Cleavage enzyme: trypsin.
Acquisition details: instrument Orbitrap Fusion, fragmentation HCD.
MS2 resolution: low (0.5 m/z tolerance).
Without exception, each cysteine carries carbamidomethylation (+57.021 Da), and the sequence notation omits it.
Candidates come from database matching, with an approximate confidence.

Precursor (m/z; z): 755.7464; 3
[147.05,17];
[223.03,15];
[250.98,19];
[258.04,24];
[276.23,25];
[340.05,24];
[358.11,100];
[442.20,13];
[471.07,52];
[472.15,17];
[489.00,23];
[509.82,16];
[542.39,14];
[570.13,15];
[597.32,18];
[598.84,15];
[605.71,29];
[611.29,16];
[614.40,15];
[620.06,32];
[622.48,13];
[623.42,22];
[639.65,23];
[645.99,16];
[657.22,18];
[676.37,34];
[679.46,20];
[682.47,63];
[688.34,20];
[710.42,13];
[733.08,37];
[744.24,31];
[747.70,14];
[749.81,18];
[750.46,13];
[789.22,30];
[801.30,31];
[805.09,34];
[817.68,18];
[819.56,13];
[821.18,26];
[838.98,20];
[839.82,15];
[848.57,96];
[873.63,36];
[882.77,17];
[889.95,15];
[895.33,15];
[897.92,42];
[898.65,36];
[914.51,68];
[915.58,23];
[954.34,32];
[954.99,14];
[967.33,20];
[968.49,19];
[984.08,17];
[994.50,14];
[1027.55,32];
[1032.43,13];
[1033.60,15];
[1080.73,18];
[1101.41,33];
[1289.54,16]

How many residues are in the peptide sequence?
The peptide has 21 residues.

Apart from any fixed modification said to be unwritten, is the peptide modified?
No modifications to list.

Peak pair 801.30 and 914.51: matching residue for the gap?
Between the peaks lies a gap of 113.21, matching leucine or isoleucine (L/I), for which the residue mass is 113.08.

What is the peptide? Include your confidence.
GYHLVSGGTDNHLILVSLIEK [confident]

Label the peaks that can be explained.
147.05 → y(1)
688.34 → y(6)
801.30 → y(7)
914.51 → y(8)
1027.55 → y(9)
747.70 → y(13)²⁺
805.09 → y(15)²⁺
848.57 → y(16)²⁺
897.92 → y(17)²⁺
954.34 → y(18)²⁺
682.47 → y(19)³⁺
358.11 → b(3)
471.07 → b(4)
570.13 → b(5)
657.22 → b(6)
1101.41 → b(11)
620.06 → b(12)²⁺
676.37 → b(13)²⁺
733.08 → b(14)²⁺
489.00 → b(14)³⁺
789.22 → b(15)²⁺
838.98 → b(16)²⁺
882.77 → b(17)²⁺
258.04 → y(2)-H2O
340.05 → b(3)-H2O
542.39 → b(11)-H2O²⁺
749.81 → p-H2O³⁺
472.15 → b(4) 13C
915.58 → y(8) 13C

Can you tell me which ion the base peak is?
The ion b(3) gives the peak at m/z 358.11; it corresponds to the first 3 residues (GYH), charge 1+.

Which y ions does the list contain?
y1, y6, y7, y8, y9, y13, y15, y16, y17, y18 and y19.